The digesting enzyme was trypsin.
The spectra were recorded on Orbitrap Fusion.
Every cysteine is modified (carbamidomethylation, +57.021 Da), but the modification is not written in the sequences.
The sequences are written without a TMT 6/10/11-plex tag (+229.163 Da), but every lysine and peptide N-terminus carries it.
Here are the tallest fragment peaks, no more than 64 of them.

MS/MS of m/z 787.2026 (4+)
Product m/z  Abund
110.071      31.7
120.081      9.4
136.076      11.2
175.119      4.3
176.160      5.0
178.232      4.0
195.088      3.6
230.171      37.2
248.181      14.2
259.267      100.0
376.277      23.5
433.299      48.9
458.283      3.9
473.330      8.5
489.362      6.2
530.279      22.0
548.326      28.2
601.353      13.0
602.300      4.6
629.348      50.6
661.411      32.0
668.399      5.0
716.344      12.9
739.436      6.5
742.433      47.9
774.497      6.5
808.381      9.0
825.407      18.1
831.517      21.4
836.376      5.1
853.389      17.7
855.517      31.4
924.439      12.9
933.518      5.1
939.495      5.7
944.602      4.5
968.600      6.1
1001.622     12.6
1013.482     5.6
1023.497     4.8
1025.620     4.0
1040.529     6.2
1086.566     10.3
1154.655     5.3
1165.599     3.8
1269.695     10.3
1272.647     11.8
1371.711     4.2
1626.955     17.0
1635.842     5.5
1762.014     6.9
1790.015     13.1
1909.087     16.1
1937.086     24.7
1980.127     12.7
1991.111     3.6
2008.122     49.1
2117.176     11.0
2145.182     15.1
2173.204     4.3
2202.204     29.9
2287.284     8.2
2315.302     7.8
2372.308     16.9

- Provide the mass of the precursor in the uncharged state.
  3144.781 Da, where the mass equals 4 times (m/z − 1.00728).

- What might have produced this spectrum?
  GENVILLGEDKYFAHGLGILN(deam)GK
Confidence: 99%
Not ruled out: -

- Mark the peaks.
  {"376.277": "y1", "433.299": "y2", "548.326": "y3", "661.411": "y4", "774.497": "y5", "831.517": "y6", "944.602": "y7", "1001.622": "y8", "530.279": "b3", "629.348": "b4", "742.433": "b5", "855.517": "b6", "968.600": "b7", "1025.620": "b8", "1269.695": "b10", "1626.955": "b11", "1790.015": "b12", "1937.086": "b13", "2008.122": "b14", "2145.182": "b15", "2202.204": "b16", "2315.302": "b17", "2372.308": "b18", "1991.111": "b14-NH3", "601.353": "a4", "1762.014": "a12", "1909.087": "a13", "1980.127": "a14", "2117.176": "a15", "2287.284": "a17", "195.088": "internal HG", "668.399": "internal KYF", "739.436": "internal KYFA", "110.071": "imm(H)", "120.081": "imm(F)", "136.076": "imm(Y)", "230.171": "intact tag"}

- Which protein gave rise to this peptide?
  Protein-glutamine gamma-glutamyltransferase (tgl, P40746), residues 186 to 208.

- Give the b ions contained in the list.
  b3, b4, b5, b6, b7, b8, b10, b11, b12, b13, b14, b15, b16, b17 and b18.